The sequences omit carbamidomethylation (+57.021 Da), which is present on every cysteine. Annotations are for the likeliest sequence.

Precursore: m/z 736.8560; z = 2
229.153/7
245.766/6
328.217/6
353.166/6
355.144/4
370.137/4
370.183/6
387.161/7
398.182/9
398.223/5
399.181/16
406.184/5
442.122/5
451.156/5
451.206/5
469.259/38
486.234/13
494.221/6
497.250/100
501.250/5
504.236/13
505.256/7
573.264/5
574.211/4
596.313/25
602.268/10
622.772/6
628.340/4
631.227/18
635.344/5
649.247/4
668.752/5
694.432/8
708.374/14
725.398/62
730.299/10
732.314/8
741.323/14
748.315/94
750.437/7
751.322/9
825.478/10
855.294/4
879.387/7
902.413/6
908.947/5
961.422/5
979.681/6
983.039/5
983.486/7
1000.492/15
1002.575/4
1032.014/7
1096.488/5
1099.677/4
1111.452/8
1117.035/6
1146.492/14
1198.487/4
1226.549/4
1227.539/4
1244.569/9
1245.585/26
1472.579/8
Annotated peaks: internal-VPWN at 497.250, b7 at 748.315, y6 at 725.398, b6-H2O at 631.227, y6-NH3 at 708.374, b7-H2O at 730.299, b11 at 1244.569, internal-PWN at 398.182, y2 at 229.153, y3 at 328.217, b6 at 649.247, y5 at 628.340, b11-NH3 at 1227.539, b11-H2O at 1226.549
Candidate peptides: {"DEPGSYVPWNVPI": "90%"}
Mods: none
Formula: C69H97N15O21
Calculated monoisotopic mass: 1471.6983 Da
Error: -0.6 ppm
Bond coverage: 5 of 12
Measured neutral mass: 1471.697 Da

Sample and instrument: Derived from Homo sapiens. Digestion enzyme: trypsin. The peptides were measured on timsTOF Pro. Note that fragments of known charge are reported as if singly charged.